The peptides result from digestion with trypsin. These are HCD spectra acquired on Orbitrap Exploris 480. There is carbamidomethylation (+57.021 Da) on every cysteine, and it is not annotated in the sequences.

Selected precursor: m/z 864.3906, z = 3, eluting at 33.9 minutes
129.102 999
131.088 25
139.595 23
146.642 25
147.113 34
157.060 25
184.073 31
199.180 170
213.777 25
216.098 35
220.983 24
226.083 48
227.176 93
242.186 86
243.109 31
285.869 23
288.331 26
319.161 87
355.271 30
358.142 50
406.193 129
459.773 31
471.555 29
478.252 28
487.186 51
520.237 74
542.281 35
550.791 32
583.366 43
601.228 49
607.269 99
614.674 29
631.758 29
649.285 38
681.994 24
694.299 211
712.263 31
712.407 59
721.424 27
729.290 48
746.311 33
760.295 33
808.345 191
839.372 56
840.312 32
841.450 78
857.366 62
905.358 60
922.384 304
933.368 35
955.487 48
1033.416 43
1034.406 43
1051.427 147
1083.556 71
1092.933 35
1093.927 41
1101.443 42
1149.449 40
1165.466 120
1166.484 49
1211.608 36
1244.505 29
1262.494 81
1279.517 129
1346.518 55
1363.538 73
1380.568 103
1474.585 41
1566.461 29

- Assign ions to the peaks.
  y(1) at 147.113, y(3) at 319.161, y(4) at 406.193, y(5) at 520.237, y(6) at 607.269, y(7) at 694.299, y(8) at 808.345, y(9) at 922.384, y(10) at 1051.427, y(11) at 1165.466, y(12) at 1279.517, y(13) at 1380.568, b(2) at 227.176, b(3) at 355.271, b(5) at 583.366, b(6) at 712.407, b(7) at 841.450, b(8) at 955.487, b(8)++ at 478.252, b(9) at 1083.556, b(9)++ at 542.281, b(10) at 1211.608, y(1)-H2O at 129.102, y(9)-NH3 at 905.358, y(10)-H2O at 1033.416, y(10)-NH3 at 1034.406, y(12)-NH3 at 1262.494, y(12)-NH3++ at 631.758, y(13)-NH3 at 1363.538, y(14)-NH3++ at 746.311, a(2) at 199.180, int TN at 216.098, int LK at 242.186, int NQ at 243.109, int PME at 358.142, int PMEE at 487.186, int PMEEN at 601.228, int PMEENQ at 729.290

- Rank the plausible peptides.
  LLKPMEENQQTNNENNSSNSGDK 99%

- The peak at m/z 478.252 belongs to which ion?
  The peak at m/z 478.252 is the ion b(8)++, which here means the first 8 residues (LLKPMEEN), charge 2+.

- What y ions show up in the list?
  y1, y3, y4, y5, y6, y7, y8, y9, y10, y11, y12 and y13.

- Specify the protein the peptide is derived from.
  Transcription initiation factor TFIID subunit 1 (LOC113491941, A0A7E5V9L8), residues 269 to 291.